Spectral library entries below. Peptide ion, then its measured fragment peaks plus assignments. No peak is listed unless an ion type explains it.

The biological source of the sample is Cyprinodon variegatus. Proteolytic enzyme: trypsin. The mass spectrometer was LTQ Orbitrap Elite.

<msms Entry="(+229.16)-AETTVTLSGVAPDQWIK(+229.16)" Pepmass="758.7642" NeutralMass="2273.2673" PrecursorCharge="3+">
<MZ>159.092 213.087 230.170 341.146 376.275 430.249 489.360 531.298 604.349 614.334 632.345 675.438 731.413 786.472 814.448 832.461 945.539 1015.577 1032.571 1071.592 1089.593</MZ>
<int>16 20 47 43 75 17 61 20 12 16 80 54 64 17 84 100 34 59 15 14 21</int>
<annotation>"Imm-W" "int PD" "intact tag" "int PDQ" "y1" "b2" "y2" "b3" "a4" "b4-H2O" "b4" "y3" "b5" "y4-NH3" "b6-H2O" "b6" "b7" "y6" "b8" "b9-H2O" "b9"</annotation>
</msms>
ID confidence: very high, 99%

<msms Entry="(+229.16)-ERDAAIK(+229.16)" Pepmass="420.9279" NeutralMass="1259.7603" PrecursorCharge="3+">
<MZ>102.055 230.170 315.674 331.218 359.213 376.276 489.360 498.288 515.314 746.456 755.389 772.414 885.528 902.564 1260.768</MZ>
<int>12 50 8 7 15 99 37 32 19 7 24 20 5 7 100</int>
<annotation>"Imm-E" "intact tag" "b3++" "a1" "b1" "y1" "y2" "b2-NH3" "b2" "y5" "b5-NH3" "b5" "y6-NH3" "y6" "prec"</annotation>
</msms>
ID confidence: high, 95%

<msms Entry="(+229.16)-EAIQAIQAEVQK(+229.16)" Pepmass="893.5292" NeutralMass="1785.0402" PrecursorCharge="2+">
<MZ>101.071 172.108 200.103 230.170 242.150 313.187 329.146 331.218 359.213 376.275 384.224 402.255 430.250 442.231 504.334 515.339 543.333 603.403 643.397 671.392 714.432 732.445 742.429 803.483 827.519 855.516 931.541 983.574 1044.626 1054.606 1115.665 1183.648 1410.784</MZ>
<int>4 4 10 99 9 30 6 27 68 37 10 31 100 4 38 27 57 24 11 92 15 15 73 22 5 33 24 17 12 15 13 16 6</int>
<annotation>"Imm-Q" "int QA-CO" "int QA" "intact tag" "int IQ" "int AIQ" "int QAE" "a1" "b1" "y1" "int AIQA" "a2" "b2" "int IQAE" "y2" "a3" "b3" "y3" "a4" "b4" "y4-H2O" "y4" "b5" "y5" "a6" "b6" "y6" "b7" "y7" "b8" "y8" "b9" "b11"</annotation>
</msms>
ID confidence: very high, 99%